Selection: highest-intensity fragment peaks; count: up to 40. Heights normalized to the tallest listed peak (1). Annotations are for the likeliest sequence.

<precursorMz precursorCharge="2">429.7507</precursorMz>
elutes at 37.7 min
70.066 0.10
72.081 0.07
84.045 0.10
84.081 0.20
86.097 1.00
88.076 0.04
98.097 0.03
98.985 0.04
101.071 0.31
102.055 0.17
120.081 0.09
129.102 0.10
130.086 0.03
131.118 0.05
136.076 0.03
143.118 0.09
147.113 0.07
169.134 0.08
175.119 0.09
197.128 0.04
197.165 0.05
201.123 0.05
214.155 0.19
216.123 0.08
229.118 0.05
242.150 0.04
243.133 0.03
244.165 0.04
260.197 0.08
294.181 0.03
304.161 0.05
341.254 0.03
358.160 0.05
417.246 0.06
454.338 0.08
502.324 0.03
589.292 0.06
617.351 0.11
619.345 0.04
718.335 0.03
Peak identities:
84.045 → imm(E-18)
84.081 → imm(K-17)
86.097 → imm(L/I)
101.071 → a1
102.055 → imm(E)
129.102 → y1-18
130.086 → y1-17
147.113 → y1
201.123 → int. LD-28
214.155 → a2
229.118 → int. LD
242.150 → b2
243.133 → int. LE
260.197 → y2
358.160 → int. DLE
502.324 → y4
617.351 → y5
Rank 1: (cam)-ALDLELK
Assignment confidence: low, 50%
Not ruled out: none of these (low, 50%)

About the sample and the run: Sample conditions: material: lung. Cleaved with trypsin. Method used for fragmentation: HCD.